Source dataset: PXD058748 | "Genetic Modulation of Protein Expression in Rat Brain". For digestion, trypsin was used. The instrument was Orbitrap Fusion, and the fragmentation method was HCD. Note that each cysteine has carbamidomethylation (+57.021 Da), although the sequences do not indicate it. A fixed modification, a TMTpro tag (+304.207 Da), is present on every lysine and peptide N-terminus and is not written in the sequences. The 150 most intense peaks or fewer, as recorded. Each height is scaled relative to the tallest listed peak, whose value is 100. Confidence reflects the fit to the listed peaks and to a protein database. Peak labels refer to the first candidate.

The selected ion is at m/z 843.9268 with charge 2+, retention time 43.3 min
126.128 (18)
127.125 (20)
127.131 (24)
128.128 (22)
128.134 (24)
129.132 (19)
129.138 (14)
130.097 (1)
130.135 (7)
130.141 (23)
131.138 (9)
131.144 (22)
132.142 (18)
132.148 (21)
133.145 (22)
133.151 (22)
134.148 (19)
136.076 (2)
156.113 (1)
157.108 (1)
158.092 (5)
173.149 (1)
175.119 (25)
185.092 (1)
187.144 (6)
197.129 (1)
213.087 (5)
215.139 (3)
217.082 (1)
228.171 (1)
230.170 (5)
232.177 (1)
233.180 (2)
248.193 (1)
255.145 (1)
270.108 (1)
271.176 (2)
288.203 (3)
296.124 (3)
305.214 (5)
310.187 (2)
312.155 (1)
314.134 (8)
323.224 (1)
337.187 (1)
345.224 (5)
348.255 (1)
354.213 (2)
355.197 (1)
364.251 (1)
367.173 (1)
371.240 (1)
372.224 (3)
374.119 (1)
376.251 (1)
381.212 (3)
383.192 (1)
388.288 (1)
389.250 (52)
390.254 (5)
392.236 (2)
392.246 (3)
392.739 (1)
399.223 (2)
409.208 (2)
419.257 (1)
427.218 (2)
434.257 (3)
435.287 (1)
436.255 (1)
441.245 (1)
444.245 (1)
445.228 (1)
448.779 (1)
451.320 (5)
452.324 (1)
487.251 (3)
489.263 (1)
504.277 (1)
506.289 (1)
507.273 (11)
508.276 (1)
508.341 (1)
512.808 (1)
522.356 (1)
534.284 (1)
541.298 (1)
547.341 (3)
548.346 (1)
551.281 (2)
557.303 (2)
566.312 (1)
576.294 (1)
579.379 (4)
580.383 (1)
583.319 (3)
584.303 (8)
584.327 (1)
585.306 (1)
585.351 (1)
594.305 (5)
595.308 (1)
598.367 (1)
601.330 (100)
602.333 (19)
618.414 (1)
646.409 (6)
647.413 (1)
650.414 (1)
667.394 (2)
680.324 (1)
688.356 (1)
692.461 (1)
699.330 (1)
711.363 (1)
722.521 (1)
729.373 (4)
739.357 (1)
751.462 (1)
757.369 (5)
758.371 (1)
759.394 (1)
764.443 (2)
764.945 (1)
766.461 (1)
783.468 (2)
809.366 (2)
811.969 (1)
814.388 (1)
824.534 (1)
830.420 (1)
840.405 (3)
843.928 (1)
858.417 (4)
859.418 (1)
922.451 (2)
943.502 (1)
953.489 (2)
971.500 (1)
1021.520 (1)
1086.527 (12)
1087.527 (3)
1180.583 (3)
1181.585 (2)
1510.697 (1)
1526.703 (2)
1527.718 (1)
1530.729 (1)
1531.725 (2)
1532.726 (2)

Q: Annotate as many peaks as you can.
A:
* 601.330 = y5
* 389.250 = y3
* 175.119 = y1
* 127.131 = tag reporter
* 128.134 = tag reporter
* 130.141 = tag reporter
* 131.144 = tag reporter
* 133.145 = tag reporter
* 128.128 = tag reporter
* 133.151 = tag reporter
* 132.148 = tag reporter
* 127.125 = tag reporter
* 602.333 = y5 13C
* 134.148 = tag reporter
* 129.132 = tag reporter
* 126.128 = tag reporter
* 132.142 = tag reporter
* 129.138 = tag reporter
* 1086.527 = b7
* 507.273 = b2
* 131.138 = tag reporter
* 314.134 = internal PDT
* 584.303 = y5-NH3
* 130.135 = tag reporter
* 187.144 = internal TL-CO
* 390.254 = y3 13C
* 594.305 = b3
* 305.214 = whole tag
* 213.087 = internal DP
* 158.092 = y1-NH3
* 757.369 = b4
* 858.417 = b5
* 729.373 = a4
* 583.319 = y5-H2O
* 1180.583 = y10
* 215.139 = internal TL
* 392.246 = b1
* 840.405 = b5-H2O
* 296.124 = internal PDT-H2O
* 1087.527 = b7 13C
* 372.224 = y3-NH3
* 288.203 = y2
* 487.251 = y4-NH3
* 427.218 = internal TLDP
* 1181.585 = y10 13C
* 953.489 = b6-H2O
* 271.176 = y2-NH3
* 136.076 = imm. Y
* 371.240 = y3-H2O
* 364.251 = a1
* 185.092 = internal DP-CO
* 585.306 = y5-NH3 13C
* 971.500 = b6
* 758.371 = b4 13C
* 217.082 = internal DT
* 504.277 = y4
* 843.928 = parent(2+)
* 859.418 = b5 13C
* 739.357 = b4-H2O
* 157.108 = y1-H2O
* 508.276 = b2 13C
* 566.312 = a3
* 943.502 = a6
* 489.263 = b2-H2O
* 699.330 = y6-NH3
* 576.294 = b3-H2O
* 830.420 = a5
* 595.308 = b3 13C
* 584.327 = y5-H2O 13C
* 197.129 = internal TL-H2O

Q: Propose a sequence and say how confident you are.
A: SDSYTLDPDTLR (0.99)

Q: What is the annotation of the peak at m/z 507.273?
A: Ion: b2. m/z: 507.273. Corresponds to the first 2 residues (SD), charge 1+.

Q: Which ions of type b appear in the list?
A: b1, b2, b3, b4, b5, b6 and b7.

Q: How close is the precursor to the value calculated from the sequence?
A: Expected m/z 843.9289; deviation -2.5 ppm.